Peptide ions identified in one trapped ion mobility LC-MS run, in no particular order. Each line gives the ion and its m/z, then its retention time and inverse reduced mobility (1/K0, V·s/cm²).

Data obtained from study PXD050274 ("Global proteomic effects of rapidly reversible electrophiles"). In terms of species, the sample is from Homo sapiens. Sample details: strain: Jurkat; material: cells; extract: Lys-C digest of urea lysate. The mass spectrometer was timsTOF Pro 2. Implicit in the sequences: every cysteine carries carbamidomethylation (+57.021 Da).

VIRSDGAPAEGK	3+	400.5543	13.9	0.750
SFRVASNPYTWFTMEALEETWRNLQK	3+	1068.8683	51.8	1.220
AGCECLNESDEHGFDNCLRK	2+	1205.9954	23.7	1.243
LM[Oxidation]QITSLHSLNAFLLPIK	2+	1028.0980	44.4	1.269
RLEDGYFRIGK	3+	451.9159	26.7	0.752
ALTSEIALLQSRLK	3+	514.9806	38.1	0.829
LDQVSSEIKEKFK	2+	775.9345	25.4	1.048
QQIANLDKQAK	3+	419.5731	17.9	0.777
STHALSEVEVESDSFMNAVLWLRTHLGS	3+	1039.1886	53.5	1.154
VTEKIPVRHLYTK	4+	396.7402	20.3	0.756
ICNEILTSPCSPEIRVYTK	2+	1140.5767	32.5	1.265
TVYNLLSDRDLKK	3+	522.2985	27.6	0.798
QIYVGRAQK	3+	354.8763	16.6	0.712
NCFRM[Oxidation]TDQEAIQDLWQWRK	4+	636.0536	36.5	0.888
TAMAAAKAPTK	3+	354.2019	14.7	0.748
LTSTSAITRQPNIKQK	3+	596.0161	19.5	0.894
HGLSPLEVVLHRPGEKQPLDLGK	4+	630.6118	32.7	0.892
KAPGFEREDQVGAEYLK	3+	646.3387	26.2	0.927
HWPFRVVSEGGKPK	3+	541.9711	23.7	0.844
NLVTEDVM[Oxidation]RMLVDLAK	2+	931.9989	49.6	1.195
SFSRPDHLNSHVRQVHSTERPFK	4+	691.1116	19.3	0.927
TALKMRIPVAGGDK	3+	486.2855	25.8	0.768
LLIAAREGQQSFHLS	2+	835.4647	31.4	1.129
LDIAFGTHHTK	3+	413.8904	24.1	0.723
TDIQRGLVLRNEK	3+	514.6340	22.2	0.842
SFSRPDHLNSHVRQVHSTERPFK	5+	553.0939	19.3	0.867
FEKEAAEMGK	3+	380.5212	16.7	0.753
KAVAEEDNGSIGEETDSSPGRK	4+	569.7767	17.3	0.821
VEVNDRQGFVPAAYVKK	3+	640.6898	26.3	0.936
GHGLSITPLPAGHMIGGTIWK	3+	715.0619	37.0	0.907
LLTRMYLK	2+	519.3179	26.7	0.901
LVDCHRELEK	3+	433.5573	15.9	0.729
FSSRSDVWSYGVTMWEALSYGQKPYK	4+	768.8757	46.6	1.012
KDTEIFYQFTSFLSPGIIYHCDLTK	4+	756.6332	48.3	0.991
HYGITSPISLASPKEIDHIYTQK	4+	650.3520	33.4	0.942
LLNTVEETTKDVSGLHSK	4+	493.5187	27.7	0.807
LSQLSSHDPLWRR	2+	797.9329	32.2	1.080
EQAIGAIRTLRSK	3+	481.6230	22.4	0.768
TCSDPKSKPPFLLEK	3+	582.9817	25.8	0.838
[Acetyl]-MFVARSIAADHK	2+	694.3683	33.2	1.022
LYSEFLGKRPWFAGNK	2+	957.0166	34.1	1.182
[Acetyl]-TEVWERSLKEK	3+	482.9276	25.9	0.802
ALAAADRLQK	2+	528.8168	18.9	0.900